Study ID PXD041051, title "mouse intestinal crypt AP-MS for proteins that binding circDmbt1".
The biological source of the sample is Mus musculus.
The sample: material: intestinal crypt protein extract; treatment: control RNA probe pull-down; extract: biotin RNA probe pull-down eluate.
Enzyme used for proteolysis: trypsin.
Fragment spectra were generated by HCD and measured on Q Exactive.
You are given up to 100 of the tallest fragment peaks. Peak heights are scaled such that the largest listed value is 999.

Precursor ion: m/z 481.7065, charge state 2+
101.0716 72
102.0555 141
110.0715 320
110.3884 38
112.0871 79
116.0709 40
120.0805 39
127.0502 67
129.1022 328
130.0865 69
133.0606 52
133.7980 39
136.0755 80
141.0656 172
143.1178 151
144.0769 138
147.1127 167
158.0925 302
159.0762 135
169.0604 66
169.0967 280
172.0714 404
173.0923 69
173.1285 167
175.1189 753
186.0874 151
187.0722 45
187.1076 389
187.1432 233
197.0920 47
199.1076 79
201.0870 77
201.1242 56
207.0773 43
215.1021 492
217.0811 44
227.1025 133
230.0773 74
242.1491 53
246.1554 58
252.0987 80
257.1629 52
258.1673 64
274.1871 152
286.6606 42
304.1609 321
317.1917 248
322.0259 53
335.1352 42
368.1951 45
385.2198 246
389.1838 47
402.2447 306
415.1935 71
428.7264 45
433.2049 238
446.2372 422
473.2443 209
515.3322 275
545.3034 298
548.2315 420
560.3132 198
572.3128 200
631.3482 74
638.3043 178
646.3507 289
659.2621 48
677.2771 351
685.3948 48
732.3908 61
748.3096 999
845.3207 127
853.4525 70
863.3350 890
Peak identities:
y1 +R	175.1189
y2 +E	304.1609
y3 +E	433.2049
y4 +D	548.2315
y5 +E	677.2771
y6 +A	748.3096
y7 +D	863.3350
b2 +VD	215.1021
y1-NH3	158.0925
y3-H2O	415.1935
y7-H2O	845.3207
b2-H2O	197.0920
a2	187.1076
DA-CO internal	159.0762
AE-CO internal	173.0923
DA internal	187.0722
AE internal	201.0870
immonium E	102.0555
immonium R-NH3	112.0871
Hits:
1) VDAEDEER, probability 0.99
Modified residues: none; Calculated mass: 961.3989 Da; Precursor error: -0.4 ppm; Share of listed intensity explained: 45%; Bond coverage: 7 of 7; Organism: Mus musculus; Observed mass: 961.398 Da